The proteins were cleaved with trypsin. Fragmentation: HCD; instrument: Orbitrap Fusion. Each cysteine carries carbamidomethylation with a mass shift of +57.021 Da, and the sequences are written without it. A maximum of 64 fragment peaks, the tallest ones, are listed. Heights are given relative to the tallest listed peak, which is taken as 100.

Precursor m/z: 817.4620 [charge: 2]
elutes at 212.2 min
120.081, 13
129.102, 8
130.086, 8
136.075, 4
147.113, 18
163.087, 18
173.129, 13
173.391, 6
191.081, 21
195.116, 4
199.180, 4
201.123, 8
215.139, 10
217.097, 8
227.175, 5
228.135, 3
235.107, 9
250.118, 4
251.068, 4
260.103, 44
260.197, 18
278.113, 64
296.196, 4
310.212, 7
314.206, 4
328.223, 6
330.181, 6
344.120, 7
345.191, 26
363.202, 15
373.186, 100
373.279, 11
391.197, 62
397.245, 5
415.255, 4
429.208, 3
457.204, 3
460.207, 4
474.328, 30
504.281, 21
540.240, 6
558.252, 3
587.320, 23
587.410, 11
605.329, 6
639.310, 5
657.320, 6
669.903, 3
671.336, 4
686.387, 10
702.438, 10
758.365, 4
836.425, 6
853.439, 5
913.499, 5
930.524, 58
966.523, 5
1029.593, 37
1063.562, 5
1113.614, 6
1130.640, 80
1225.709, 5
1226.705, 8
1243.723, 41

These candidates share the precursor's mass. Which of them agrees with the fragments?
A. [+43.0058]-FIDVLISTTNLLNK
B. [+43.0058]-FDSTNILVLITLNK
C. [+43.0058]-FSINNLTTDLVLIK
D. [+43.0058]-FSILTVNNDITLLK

Answer: D
The matched b and y ions number 2 for A, 2 for B, 7 for C and 15 for D.

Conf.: 90%
Explained peaks: 120.081 is F immonium, 129.102 is y1-H2O, 130.086 is y1-NH3, 147.113 is y1, 163.087 is a1, 173.129 is int. SI-CO, 191.081 is b1, 199.180 is int. IL-CO, 201.123 is int. SI, 215.139 is int. LT, 227.175 is int. IL, 250.118 is a2, 260.103 is b2-H2O, 260.197 is y2, 278.113 is b2, 296.196 is int. SIL-H2O, 310.212 is int. ILT-H2O, 314.206 is int. SIL, 328.223 is int. ILT, 344.120 is int. NND, 363.202 is a3, 373.186 is b3-H2O, 373.279 is y3, 391.197 is b3, 415.255 is int. SILT, 429.208 is int. TVNN, 457.204 is int. NNDI, 474.328 is y4, 504.281 is b4, 587.320 is b5-H2O, 587.410 is y5, 605.329 is b5, 669.903 is y12-H2O^2+, 686.387 is b6-H2O, 702.438 is y6, 913.499 is y8-NH3, 930.524 is y8, 1029.593 is y9, 1113.614 is y10-NH3, 1130.640 is y10, 1225.709 is y11-H2O, 1226.705 is y11-NH3, 1243.723 is y11